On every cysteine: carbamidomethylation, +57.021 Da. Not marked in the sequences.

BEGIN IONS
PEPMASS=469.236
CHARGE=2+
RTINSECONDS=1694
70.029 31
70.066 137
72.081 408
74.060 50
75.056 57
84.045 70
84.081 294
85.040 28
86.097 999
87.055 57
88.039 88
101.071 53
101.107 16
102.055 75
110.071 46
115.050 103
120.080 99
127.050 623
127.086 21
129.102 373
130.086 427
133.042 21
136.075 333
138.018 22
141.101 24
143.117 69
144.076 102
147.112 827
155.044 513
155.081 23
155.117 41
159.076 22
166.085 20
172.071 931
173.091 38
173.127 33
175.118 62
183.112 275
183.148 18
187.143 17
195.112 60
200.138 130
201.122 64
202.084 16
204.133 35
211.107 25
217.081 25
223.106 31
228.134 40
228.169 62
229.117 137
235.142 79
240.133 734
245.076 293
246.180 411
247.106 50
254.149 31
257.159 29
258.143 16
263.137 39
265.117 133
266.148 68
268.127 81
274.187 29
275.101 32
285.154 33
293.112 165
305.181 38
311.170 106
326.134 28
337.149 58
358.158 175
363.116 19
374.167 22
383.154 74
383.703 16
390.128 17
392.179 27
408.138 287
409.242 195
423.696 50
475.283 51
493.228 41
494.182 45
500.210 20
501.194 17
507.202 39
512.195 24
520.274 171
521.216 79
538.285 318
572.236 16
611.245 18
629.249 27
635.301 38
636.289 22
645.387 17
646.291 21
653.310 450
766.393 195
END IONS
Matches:
#1 GNLDEYVK - 99%
Modified residues: none | Formula: C41H64N10O15 | Calculated mass: 936.4553 Da | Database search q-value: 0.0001 | Protein: ABC transporter domain-containing protein (PHATRDRAFT_27838, B7G0T6) | Taxon: Phaeodactylum tricornutum | Neutral mass: 936.457 Da | Residues the ladder does not order: G1-N2
Fragment annotation:
y1 147.112
y2 246.180
y3 409.242
y4 538.285
y5 653.310
y6 766.393
y6^2 383.703
b2 172.071
b3 285.154
y1-H2O 129.102
y1-NH3 130.086
y2-H2O 228.169
y4-H2O 520.274
y5-H2O 635.301
y5-NH3 636.289
b2-NH3 155.044
b3-NH3 268.127
b4-NH3 383.154
b5-NH3 512.195
a2 144.076
a3 257.159
int NL-CO 200.138
int LD-CO 201.122
int DE-CO 217.081
int NL 228.134
int LD 229.117
int YV-CO 235.142
int DE 245.076
int YV 263.137
int EY-CO 265.117
int EY-H2O 275.101
int EY 293.112
int LDE 358.158
int EYV-H2O 374.167
int DEY-H2O 390.128
int EYV 392.179
int DEY 408.138
immonium V 72.081
immonium E-H2O 84.045
immonium K-NH3 84.081
immonium L/I 86.097
immonium N 87.055
immonium D 88.039
immonium K 101.107
immonium E 102.055
immonium Y 136.075

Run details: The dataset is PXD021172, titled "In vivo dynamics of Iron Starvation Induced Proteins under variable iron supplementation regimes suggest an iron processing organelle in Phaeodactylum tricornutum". The sample material stems from Phaeodactylum tricornutum. Recorded for this sample: material: cells. The protease here was trypsin. Analysis was carried out on Q Exactive Plus.